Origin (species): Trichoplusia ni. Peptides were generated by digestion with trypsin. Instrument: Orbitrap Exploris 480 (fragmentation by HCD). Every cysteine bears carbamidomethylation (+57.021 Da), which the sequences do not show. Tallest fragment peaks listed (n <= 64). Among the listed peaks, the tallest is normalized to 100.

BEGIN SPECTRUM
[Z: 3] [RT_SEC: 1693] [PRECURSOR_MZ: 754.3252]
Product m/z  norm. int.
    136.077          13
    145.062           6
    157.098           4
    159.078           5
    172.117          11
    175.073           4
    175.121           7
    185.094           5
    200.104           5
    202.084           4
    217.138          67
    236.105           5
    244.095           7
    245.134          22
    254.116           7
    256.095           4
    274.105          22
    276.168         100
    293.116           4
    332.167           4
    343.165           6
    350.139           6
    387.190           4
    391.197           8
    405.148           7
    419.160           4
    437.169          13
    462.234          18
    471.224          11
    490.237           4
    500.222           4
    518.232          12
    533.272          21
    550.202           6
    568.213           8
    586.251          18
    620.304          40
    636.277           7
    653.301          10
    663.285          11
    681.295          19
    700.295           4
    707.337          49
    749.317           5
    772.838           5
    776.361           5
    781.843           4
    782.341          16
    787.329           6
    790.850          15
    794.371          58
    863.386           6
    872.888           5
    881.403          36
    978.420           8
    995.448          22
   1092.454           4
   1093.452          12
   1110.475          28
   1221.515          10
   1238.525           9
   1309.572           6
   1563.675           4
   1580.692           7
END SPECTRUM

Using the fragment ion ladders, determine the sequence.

For the precursor at m/z 754.3252 in charge state 3+, the neutral mass is 2259.954 Da.

y ions, from the C-terminus, starting at water plus a proton (19.018):
y1 175.121: +156.103 = R
y2 276.168: +101.047 = T
y3 391.197: +115.029 = D
y4 462.234: +71.037 = A
y5 533.272: +71.038 = A
y6 620.304: +87.032 = S
y7 707.337: +87.033 = S
y8 794.371: +87.034 = S
y9 881.403: +87.032 = S
y10 995.448: +114.045 = N
y11 1110.475: +115.027 = D
y12 1238.525: +128.050 = Q
y13 1309.572: +71.047 = A
y? 1580.692: +271.120 = a gap, perhaps D + R
Subtracting the last y ion from MH+: 680.27 = an unassigned stretch

b ions, from the N-terminus, starting at a proton (1.007):
b2 245.134: +244.127 = a gap, perhaps F + P, or L/I + M
b3 332.167: +87.033 = S
b? 518.232: +186.065 = a gap, perhaps W, or A + D, or E + G
b? 681.295: +163.063 = Y

These steps get as far as [gap 244.127]S[gap 186.065]Y[gap 271.120]AQDNSSSSAADTR, leaving the gaps open.

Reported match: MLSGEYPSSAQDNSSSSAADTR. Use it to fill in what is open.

ML accounts for the 244.127 gap (calc. 244.125).
GE accounts for the 186.065 gap (calc. 186.064).
PSS accounts for the 271.120 gap (calc. 271.117).
Total: 2259.955 Da calculated, 2259.954 Da from the precursor.

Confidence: 99%
Peak identities:
mz,ion
136.077,immonium Y
145.062,internal-SG
157.098,internal-PS-CO
159.078,internal-SA
175.073,internal-SS
175.121,y1+
185.094,internal-PS
200.104,internal-AQ
202.084,internal-NS
217.138,a2+
244.095,internal-QD
245.134,b2+
256.095,internal-SGE-H2O
274.105,internal-SGE
276.168,y2+
293.116,internal-EY
332.167,b3+
343.165,internal-PSSA
350.139,internal-GEY
387.190,internal-LSGE
391.197,y3+
437.169,internal-SGEY
462.234,y4+
471.224,internal-PSSAQ
490.237,a5+
500.222,b5-H2O+
518.232,b5+
533.272,y5+
586.251,internal-PSSAQD
620.304,y6+
653.301,a6+
663.285,b6-H2O+
681.295,b6+
707.337,y7+
776.361,y8-H2O+
781.843,y16-H2O++
782.341,y16-NH3++
790.850,y16++
794.371,y8+
863.386,y9-H2O+
881.403,y9+
978.420,y10-NH3+
995.448,y10+
1092.454,y11-H2O+
1093.452,y11-NH3+
1110.475,y11+
1221.515,y12-NH3+
1238.525,y12+
1309.572,y13+
1563.675,y16-NH3+
1580.692,y16+